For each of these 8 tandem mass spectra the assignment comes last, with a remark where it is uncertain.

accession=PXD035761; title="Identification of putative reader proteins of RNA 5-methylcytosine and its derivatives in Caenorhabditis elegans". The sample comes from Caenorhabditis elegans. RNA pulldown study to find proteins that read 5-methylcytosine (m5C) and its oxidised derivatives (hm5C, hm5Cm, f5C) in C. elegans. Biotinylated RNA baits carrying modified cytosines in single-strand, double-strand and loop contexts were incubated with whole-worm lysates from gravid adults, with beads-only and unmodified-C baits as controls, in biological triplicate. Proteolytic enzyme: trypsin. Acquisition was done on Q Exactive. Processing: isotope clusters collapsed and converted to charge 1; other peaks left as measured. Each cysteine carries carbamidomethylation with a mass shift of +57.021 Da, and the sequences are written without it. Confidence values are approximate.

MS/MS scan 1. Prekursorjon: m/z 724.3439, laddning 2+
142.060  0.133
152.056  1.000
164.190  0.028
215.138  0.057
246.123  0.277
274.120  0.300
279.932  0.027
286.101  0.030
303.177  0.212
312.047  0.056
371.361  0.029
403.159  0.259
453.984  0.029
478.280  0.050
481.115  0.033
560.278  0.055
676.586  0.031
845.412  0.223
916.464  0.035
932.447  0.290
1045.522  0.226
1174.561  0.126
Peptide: SWELSGEVAADQR - 0.99
Modified residues: none; Elemental formula: C61H94N18O23; Cleavages seen: 6 of 12
Assigned peaks: 246.123 -> a(2); 274.120 -> b(2); 303.177 -> y(2); 403.159 -> b(3); 560.278 -> y(5); 845.412 -> y(8); 932.447 -> y(9); 1045.522 -> y(10); 1174.561 -> y(11)

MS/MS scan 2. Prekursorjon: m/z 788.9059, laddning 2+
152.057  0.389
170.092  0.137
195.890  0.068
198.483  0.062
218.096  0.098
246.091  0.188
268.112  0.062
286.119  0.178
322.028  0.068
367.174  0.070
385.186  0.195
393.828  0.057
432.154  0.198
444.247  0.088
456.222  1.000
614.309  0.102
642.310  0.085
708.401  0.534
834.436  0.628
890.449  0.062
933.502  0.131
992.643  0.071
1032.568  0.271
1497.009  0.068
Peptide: NMADIVVPQEYGIK - 0.90
Modified residues: none; Elemental formula: C70H113N17O22S; Cleavages seen: 5 of 13
Assigned peaks: 218.096 -> a(2); 246.091 -> b(2); 432.154 -> b(4); 834.436 -> y(7); 933.502 -> y(8); 1032.568 -> y(9)

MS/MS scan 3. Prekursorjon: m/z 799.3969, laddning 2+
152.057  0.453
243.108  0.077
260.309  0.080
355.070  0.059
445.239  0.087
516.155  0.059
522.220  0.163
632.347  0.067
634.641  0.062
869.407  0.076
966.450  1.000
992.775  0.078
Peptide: LLQNYPPPDDPSNK - 0.60
Assigned peaks: 243.108 -> int. QN; 445.239 -> y(4); 522.220 -> int. PPPDD; 632.347 -> b(5); 869.407 -> y(8); 966.450 -> y(9)

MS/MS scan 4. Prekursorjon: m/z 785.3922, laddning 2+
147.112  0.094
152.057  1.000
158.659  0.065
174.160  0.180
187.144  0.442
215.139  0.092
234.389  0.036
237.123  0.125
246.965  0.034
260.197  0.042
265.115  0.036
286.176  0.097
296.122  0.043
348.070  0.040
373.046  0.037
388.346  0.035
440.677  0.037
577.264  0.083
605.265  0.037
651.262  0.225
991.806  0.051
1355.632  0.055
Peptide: TIAFNENDIEYIK - 0.90
Modified residues: none; Elemental formula: C71H108N16O24; Cleavages seen: 4 of 12
Assigned peaks: 147.112 -> y(1); 187.144 -> a(2); 215.139 -> b(2); 260.197 -> y(2); 286.176 -> b(3); 1355.632 -> y(11)

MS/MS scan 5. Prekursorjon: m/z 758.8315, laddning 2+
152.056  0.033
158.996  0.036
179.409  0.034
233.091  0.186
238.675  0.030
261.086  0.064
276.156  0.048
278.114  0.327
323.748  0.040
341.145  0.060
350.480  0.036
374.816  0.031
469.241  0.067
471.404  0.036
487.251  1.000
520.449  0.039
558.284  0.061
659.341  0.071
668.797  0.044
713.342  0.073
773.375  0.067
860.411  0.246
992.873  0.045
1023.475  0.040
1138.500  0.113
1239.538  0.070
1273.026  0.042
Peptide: YNTDYSNTAPNEK - 0.99
Modified residues: none; Elemental formula: C64H93N17O26; Cleavages seen: 9 of 12
Assigned peaks: 261.086 -> b(2)-NH3; 276.156 -> y(2); 278.114 -> b(2); 341.145 -> int. PNE; 469.241 -> y(4)-H2O; 487.251 -> y(4); 558.284 -> y(5); 659.341 -> y(6); 773.375 -> y(7); 860.411 -> y(8); 1023.475 -> y(9); 1138.500 -> y(10); 1239.538 -> y(11)

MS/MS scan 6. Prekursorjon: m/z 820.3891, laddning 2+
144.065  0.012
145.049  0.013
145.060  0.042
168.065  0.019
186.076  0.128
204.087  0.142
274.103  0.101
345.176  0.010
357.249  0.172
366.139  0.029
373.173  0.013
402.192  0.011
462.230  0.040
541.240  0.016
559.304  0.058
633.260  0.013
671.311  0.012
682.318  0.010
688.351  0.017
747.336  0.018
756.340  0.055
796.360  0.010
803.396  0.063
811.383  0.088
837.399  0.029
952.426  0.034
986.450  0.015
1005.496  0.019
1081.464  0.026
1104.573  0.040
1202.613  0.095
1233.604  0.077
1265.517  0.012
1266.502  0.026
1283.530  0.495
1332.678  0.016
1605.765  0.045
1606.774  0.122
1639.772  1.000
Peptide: RRPYDDYDSDPIK - 0.90
Modified residues: none; Elemental formula: C71H106N20O25; Cleavages seen: 5 of 12
Assigned peaks: 357.249 -> y(3); 402.192 -> b(6)²⁺; 541.240 -> b(8)²⁺; 559.304 -> y(5); 633.260 -> b(10)-H2O²⁺; 688.351 -> b(5); 747.336 -> b(12)²⁺; 811.383 -> parent-H2O²⁺; 837.399 -> y(7); 952.426 -> y(8); 1081.464 -> b(8); 1265.517 -> b(10)-H2O; 1266.502 -> b(10)-NH3; 1283.530 -> b(10); 1639.772 -> parent

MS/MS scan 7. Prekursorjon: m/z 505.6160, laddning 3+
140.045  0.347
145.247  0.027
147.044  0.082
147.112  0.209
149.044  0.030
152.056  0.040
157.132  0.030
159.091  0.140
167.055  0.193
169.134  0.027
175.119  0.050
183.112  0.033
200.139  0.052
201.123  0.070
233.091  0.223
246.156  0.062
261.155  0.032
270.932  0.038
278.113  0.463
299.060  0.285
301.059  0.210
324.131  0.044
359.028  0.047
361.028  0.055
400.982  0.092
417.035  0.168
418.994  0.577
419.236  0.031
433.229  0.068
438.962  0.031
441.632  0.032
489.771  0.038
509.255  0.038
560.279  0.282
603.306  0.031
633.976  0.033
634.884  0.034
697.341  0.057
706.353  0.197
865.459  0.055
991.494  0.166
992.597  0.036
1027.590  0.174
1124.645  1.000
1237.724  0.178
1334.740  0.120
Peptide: YNLPTGVRPEQIK - 0.90
Modified residues: none; Elemental formula: C68H111N19O20; Cleavages seen: 4 of 12
Assigned peaks: 147.112 -> y(1); 278.113 -> b(2); 1027.590 -> y(9); 1124.645 -> y(10); 1237.724 -> y(11); 1334.740 -> y(12)-NH3

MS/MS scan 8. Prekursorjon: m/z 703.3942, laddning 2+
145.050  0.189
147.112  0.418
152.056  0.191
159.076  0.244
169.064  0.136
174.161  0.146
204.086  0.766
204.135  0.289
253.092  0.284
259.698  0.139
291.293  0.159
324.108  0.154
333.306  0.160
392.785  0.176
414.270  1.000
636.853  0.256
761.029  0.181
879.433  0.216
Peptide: HDQIGQISIPLGK - 0.90
Modified residues: none; Elemental formula: C62H104N18O19; Cleavages seen: 5 of 12
Assigned peaks: 147.112 -> y(1); 204.135 -> y(2); 253.092 -> b(2); 414.270 -> y(4); 879.433 -> b(8)